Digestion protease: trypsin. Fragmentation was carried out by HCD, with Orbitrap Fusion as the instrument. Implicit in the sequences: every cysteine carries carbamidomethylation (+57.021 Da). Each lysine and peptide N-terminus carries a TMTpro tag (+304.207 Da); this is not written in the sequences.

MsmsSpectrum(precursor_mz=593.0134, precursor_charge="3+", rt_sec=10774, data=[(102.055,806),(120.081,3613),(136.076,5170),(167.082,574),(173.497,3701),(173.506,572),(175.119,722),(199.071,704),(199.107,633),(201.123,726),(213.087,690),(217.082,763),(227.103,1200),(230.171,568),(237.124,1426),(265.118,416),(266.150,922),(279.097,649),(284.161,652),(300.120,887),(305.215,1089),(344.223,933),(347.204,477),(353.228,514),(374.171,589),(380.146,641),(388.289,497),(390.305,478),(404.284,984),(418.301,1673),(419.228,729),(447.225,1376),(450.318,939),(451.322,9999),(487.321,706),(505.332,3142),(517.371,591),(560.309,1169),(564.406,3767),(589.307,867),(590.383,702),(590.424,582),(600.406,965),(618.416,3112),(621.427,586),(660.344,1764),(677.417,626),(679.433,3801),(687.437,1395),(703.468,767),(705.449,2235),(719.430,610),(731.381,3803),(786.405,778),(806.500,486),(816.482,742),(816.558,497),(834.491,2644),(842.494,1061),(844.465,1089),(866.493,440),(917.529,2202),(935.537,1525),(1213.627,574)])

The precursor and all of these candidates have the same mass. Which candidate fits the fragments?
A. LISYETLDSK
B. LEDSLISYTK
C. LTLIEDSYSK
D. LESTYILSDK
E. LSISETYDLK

Choose E, LSISETYDLK.

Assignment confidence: very high, 99%
Assigned peaks: 451.32 [y1] | 564.41 [y2] | 679.43 [y3] | 842.49 [y4] | 418.30 [b1] | 505.33 [b2] | 618.42 [b3] | 705.45 [b4] | 834.49 [b5] | 935.54 [b6] | 1213.63 [b8] | 487.32 [b2-18] | 600.41 [b3-18] | 687.44 [b4-18] | 816.48 [b5-18] | 917.53 [b6-18] | 390.31 [a1] | 590.42 [a3] | 806.50 [a5] | 199.07 [internal-SE-18] | 201.12 [internal-SI] | 217.08 [internal-SE] | 237.12 [internal-TY-28] | 265.12 [internal-TY] | 279.10 [internal-YD] | 380.15 [internal-TYD] | 102.06 [immonium E] | 136.08 [immonium Y] | 305.22 [tag ion]